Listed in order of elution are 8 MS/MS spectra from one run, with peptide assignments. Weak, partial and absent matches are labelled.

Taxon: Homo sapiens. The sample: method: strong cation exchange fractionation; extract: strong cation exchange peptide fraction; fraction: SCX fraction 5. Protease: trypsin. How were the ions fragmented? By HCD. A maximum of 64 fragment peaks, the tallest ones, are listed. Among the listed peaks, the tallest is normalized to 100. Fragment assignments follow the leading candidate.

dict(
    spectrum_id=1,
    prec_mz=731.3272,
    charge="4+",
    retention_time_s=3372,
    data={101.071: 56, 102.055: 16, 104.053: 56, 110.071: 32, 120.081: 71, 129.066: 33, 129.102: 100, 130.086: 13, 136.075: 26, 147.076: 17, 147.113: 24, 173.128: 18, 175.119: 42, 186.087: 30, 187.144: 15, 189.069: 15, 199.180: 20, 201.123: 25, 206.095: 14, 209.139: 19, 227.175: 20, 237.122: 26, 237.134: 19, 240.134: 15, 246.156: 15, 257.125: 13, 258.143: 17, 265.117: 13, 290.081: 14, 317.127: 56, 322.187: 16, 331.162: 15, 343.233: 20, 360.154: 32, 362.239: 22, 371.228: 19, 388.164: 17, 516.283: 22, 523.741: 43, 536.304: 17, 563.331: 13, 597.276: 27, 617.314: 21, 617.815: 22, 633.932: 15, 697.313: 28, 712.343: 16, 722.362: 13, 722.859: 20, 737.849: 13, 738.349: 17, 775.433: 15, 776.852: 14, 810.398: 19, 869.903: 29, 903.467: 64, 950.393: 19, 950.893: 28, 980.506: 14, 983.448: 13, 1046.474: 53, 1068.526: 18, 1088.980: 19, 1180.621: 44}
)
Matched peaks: y1 147.113, y3 362.239, y9 1046.474, y9^2+ 523.741, y10^2+ 597.276, y13^2+ 776.852, y18^3+ 697.313, y19^2+ 1088.980, b2 189.069, b3 317.127, b4 388.164, y1-H2O 129.102, y1-NH3 130.086, int GQA 257.125, int N(+0.98)SK 331.162, int PFD 360.154, Q immonium 101.071, M immonium 104.053, H immonium 110.071, F immonium 120.081
Suggested sequence: MGQAGSTISNSHAQPFDFPDDNQN(+0.98)SKK, probability 50%; MGQAGSTISNSHAQPFDFPDDN(+0.98)QNSKK, probability 20%; MGQAGSTISNSHAQPFDFPDDNQ(+0.98)NSKK, probability 15%
The fragments leave the site open.
Taxon: Homo sapiens

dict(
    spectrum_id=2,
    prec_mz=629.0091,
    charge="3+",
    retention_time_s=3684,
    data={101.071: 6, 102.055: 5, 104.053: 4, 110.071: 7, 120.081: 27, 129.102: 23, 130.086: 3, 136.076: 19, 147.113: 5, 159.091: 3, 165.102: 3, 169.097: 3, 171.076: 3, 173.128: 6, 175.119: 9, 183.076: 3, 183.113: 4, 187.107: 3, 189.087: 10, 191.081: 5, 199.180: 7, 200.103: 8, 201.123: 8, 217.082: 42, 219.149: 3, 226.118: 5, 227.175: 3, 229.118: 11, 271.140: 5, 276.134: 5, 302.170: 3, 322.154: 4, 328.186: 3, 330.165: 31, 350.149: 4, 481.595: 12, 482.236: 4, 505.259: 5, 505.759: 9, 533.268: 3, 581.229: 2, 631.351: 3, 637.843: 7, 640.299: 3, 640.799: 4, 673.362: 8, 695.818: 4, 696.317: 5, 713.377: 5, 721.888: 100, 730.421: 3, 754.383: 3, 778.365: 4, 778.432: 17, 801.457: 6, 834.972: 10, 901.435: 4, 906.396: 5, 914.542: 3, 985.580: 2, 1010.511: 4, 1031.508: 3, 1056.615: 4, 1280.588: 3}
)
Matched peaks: y1 175.119, y12^2+ 637.843, y13^2+ 673.362, y14^2+ 721.888, y15^2+ 778.432, y16^2+ 834.972, b2 217.082, b3 330.165, a2 189.087, a3 302.170, int PA 169.097, int SL-CO 173.128, int SL-H2O 183.113, int IL-CO 199.180, int SL 201.123, int IL 227.175, Q immonium 101.071, E immonium 102.055
Suggested sequence: SEILPASLQSATARPTSR, probability 90%
Elemental formula: C79H137N25O28
Taxon: Homo sapiens

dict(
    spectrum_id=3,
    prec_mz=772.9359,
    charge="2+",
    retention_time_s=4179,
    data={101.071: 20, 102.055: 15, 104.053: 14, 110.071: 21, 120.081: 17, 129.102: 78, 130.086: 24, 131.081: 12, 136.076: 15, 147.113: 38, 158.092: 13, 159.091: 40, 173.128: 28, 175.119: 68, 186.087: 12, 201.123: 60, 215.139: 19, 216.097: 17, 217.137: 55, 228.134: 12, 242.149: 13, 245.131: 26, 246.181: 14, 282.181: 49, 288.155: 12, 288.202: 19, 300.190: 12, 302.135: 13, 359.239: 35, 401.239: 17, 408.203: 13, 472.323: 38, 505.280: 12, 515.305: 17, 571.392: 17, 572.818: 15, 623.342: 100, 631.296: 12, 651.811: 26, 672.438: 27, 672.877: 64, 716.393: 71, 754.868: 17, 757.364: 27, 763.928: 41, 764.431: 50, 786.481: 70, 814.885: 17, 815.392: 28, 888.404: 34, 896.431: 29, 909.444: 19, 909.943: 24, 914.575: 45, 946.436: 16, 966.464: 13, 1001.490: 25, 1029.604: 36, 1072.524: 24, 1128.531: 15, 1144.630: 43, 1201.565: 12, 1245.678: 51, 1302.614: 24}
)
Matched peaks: y1 175.119, y2 288.202, y3 359.239, y4 472.323, y5 571.392, y6 672.438, y7 786.481, y8 914.575, y9 1029.604, y9^2+ 515.305, y10 1144.630, y10^2+ 572.818, y11 1245.678, y11^2+ 623.342, y12^2+ 672.877, y13^2+ 716.393, b2 201.123, b3 300.190, b4 401.239, b6 631.296, y1-NH3 158.092, b3-H2O 282.181, a2 173.128, precursor-H2O^2+ 763.928, int NT 216.097, int SVT 288.155, precursor-H2O^2+ isotope 764.431
Suggested sequence: LSVTDDKNTVLALR, probability 99%
Elemental formula: C66H117N19O23
Taxon: Homo sapiens

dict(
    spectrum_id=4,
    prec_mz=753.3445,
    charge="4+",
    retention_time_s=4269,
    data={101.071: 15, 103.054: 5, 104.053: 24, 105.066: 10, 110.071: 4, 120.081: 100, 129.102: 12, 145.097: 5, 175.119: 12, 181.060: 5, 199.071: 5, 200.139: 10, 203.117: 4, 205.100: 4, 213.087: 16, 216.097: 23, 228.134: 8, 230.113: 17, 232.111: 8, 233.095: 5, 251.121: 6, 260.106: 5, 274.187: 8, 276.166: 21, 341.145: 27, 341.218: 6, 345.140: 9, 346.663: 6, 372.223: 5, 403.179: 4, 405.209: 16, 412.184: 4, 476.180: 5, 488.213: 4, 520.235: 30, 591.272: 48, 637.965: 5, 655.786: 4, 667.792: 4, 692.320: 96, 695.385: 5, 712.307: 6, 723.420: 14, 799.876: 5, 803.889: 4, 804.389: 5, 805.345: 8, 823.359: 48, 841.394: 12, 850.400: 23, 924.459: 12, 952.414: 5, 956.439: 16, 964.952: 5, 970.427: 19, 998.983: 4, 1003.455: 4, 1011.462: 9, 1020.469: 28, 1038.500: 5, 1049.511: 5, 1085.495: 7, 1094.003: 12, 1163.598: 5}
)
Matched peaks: y1 175.119, y2 276.166, y3 405.209, y4 520.235, y5 591.272, y6 692.320, y6^2+ 346.663, y7 823.359, y7^2+ 412.184, y8 970.427, y11^2+ 655.786, b2 216.097, b3 345.140, b4 476.180, b6 712.307, b8 924.459, b9 1038.500, b14^2+ 799.876, b15^2+ 850.400, b17^2+ 956.439, b17^3+ 637.965, b18^2+ 1020.469, b19^2+ 1094.003, y7-H2O 805.345, y7-H2O^2+ 403.179, y8-H2O 952.414, b2-NH3 199.071, b15-H2O^2+ 841.394, b18-H2O^2+ 1011.462, b19-NH3^2+ 1085.495, int MT-CO 205.100, int PD 213.087, int MT 233.095, int PDQ 341.145, int QEMV 488.213, Q immonium 101.071, M immonium 104.053, H immonium 110.071, F immonium 120.081
Suggested sequence: SQEMVHLVNKESSETPDQFMTADETR selected as M+1, probability 90%
Elemental formula: C124H197N35O48S2
Taxon: Homo sapiens

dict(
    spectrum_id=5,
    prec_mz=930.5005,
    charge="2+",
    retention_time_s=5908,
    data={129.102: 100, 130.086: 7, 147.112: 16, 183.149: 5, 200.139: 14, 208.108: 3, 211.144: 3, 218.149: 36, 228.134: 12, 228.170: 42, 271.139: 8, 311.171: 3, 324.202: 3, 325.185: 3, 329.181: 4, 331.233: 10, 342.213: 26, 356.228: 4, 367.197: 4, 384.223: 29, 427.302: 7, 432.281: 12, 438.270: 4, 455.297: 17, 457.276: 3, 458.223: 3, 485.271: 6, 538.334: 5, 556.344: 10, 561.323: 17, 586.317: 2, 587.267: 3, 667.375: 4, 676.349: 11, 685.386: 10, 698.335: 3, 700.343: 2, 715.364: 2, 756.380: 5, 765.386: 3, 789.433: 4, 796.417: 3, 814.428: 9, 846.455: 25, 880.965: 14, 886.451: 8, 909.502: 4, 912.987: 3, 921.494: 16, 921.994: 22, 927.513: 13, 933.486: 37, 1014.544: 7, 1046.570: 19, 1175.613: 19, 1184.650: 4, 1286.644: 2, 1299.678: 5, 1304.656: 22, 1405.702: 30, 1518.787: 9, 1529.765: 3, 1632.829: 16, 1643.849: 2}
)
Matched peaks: y1 147.112, y2 218.149, y3 331.233, y4 432.281, y5 561.323, y6 676.349, y7 789.433, y8 846.455, y9 933.486, y10 1046.570, y11 1175.613, y12 1304.656, y13 1405.702, y14 1518.787, y15 1632.829, y16^2+ 880.965, b2 228.170, b3 342.213, b4 455.297, b5 556.344, b6 685.386, b7 814.428, b8 927.513, b9 1014.544, b11 1184.650, b12 1299.678, b14 1529.765, b14^2+ 765.386, y1-H2O 129.102, y1-NH3 130.086, y2-H2O 200.139, y12-H2O 1286.644, b2-NH3 211.144, b3-H2O 324.202, b3-NH3 325.185, b4-NH3 438.270, b5-H2O 538.334, b6-H2O 667.375, b7-H2O 796.417, b8-H2O 909.502, b14-H2O^2+ 756.380, a4 427.302, precursor-H2O^2+ 921.494, precursor-NH3^2+ 921.994, int NL 228.134, int NLT-H2O 311.171, int NLT 329.181, int KNL 356.228, int KNLT 457.276, int NLTE 458.223
Suggested sequence: VKNLTEELSGLDETIAK, probability 99%
Elemental formula: C80H138N20O30
Taxon: Homo sapiens

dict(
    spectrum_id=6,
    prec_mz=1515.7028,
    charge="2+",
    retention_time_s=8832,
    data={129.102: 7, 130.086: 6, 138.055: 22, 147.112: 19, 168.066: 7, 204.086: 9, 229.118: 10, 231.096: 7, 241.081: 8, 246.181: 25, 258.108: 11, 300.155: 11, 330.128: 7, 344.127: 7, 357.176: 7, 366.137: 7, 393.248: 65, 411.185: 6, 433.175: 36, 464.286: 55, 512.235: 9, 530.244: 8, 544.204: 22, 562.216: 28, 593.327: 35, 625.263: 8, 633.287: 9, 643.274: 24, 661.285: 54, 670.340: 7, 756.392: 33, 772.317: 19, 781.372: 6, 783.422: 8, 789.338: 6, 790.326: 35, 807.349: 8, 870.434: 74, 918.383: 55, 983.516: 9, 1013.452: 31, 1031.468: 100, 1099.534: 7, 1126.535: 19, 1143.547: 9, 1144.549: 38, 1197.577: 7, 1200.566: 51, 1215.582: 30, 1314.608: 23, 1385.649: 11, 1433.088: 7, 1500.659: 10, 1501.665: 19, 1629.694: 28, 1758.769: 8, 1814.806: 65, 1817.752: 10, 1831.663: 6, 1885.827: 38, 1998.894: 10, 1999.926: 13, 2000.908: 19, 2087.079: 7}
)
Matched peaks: y1 147.112, y2 246.181, y3 393.248, y4 464.286, y5 593.327, y6 756.392, y7 870.434, y8 983.516, y9 1143.547, y10 1200.566, y11 1314.608, y12 1385.649, y13 1500.659, y16 1814.806, y17 1885.827, b4 433.175, b5 562.216, b6 661.285, b7 790.326, b8 918.383, b9 1031.468, b10 1144.549, b11 1215.582, y1-H2O 129.102, y1-NH3 130.086, b3-H2O 344.127, b5-H2O 544.204, b6-H2O 643.274, b7-H2O 772.317, b9-H2O 1013.452, b10-H2O 1126.535, b11-H2O 1197.577, a6 633.287, int EV 229.118, int TE 231.096, int EQ 258.108, int AEV 300.155, int EAE 330.128, int VEQ 357.176, y13 isotope 1501.665
Suggested sequence: MTEAEVEQLLAGQEDANGC(+57.02)INYEAFVK selected as M+1, probability 90%
Elemental formula: C129H201N33O47S2
Taxon: Homo sapiens

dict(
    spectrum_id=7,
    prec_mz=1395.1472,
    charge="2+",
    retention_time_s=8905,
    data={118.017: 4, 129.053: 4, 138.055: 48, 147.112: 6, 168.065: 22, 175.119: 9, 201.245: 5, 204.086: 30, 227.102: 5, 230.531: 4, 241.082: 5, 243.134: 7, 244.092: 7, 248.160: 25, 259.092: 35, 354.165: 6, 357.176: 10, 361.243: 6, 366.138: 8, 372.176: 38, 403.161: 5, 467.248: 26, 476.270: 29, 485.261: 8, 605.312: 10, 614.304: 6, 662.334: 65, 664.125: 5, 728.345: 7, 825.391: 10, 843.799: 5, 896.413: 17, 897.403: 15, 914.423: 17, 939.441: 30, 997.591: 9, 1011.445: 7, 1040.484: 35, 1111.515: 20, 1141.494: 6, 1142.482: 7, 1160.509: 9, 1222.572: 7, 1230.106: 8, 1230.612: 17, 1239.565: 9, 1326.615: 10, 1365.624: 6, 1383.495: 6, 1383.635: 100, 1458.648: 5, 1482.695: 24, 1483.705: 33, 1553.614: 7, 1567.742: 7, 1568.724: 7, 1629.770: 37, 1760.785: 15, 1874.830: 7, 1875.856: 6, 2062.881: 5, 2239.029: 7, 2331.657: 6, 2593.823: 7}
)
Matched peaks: y1 147.112, y2 248.160, y3 361.243, y4 476.270, y5 605.312, y6 662.334, y7 825.391, y8 939.441, y9 1040.484, y10 1111.515, y12 1326.615, y13 1383.635, y14 1482.695, y15 1629.770, b2 259.092, b3 372.176, b4 485.261, b5 614.304, b6 728.345, b7 914.423, y13-H2O 1365.624, b2-H2O 241.082, b3-H2O 354.165, b4-H2O 467.248, b7-H2O 896.413, b7-NH3 897.403, b8-NH3 1011.445, b9-H2O 1141.494, b9-NH3 1142.482, int EI 243.134, int EN 244.092, int LEN 357.176, y14 isotope 1483.705
Suggested sequence: EEILENWNMFVGSQATNYGEDLTK selected as M+1, probability 90%
Elemental formula: C122H182N30O43S
Taxon: Homo sapiens

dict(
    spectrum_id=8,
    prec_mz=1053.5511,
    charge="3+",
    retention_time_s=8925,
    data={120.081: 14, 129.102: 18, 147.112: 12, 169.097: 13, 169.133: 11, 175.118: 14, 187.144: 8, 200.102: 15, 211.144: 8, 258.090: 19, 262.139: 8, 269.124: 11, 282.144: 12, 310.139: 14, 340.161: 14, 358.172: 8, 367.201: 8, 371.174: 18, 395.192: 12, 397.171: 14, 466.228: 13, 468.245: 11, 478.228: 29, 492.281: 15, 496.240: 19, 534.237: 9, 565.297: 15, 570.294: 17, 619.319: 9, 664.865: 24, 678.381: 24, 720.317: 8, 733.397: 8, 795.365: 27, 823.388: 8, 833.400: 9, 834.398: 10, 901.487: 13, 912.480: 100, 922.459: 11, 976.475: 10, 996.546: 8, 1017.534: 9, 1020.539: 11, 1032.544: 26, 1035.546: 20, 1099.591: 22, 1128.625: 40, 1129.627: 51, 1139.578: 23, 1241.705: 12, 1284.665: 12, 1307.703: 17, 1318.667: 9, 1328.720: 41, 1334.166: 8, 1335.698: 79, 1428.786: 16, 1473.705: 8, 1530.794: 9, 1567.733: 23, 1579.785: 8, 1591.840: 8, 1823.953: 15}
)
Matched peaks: y1 147.112, y2 262.139, y12 1328.720, y12^2+ 664.865, y17 1823.953, y17^2+ 912.480, b5 570.294, b10 1139.578, b12 1335.698, y1-H2O 129.102, b4-NH3 397.171, b12-NH3 1318.667, a12 1307.703, int PPD 310.139, int PPDSV 496.240
Suggested sequence: QDGLREQLQAPVPPDSVPSLQNMGLLLDK, probability 60%; anything else, probability 40%